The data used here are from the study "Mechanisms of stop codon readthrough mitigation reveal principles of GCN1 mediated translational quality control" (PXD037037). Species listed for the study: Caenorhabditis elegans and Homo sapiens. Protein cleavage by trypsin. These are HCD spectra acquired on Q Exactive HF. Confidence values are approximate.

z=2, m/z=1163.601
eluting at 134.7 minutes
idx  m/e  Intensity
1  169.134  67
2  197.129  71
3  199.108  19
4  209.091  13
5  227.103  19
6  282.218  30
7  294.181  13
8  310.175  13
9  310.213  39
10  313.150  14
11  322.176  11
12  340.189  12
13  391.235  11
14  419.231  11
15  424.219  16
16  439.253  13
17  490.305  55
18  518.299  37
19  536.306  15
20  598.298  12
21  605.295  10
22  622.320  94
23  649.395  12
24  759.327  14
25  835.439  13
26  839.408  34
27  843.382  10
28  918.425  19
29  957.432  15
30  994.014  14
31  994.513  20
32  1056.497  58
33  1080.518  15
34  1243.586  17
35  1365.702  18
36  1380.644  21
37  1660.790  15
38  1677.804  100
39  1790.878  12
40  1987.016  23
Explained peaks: 310.175 (y2 +YK); 424.219 (y3 +N); 622.320 (y5 +PT); 835.439 (y8 +GGV); 1080.518 (y10 +NM); 1243.586 (y11 +Y); 1380.644 (y12 +H); 1677.804 (y15 +PTV); 839.408 (y15^2+); 1790.878 (y16 +I); 1987.016 (y18 +PV); 994.014 (y18^2+); 227.103 (b2 +EP); 340.189 (b3 +I); 536.306 (b5 +PV); 649.395 (b6 +I); 605.295 (y5-17); 1660.790 (y15-17); 209.091 (b2-18); 322.176 (b3-18); 419.231 (b4-18); 518.299 (b5-18); 199.108 (a2); 169.134 (int. PV-28); 197.129 (int. PV); 310.213 (int. IPV); 313.150 (int. PTN); 598.298 (int. PTVHY); 994.513 (y18^2+ isotope)
Rank 1: EPIPVIPTVHYNMGGVPTNYK [99%]
PTMs: none
Share of listed intensity explained: 75%
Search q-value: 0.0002
Order taken from the database: E1-P2, P4-V5, P7-V9, N12-M13, G14-V16, P17-T18, Y20-K21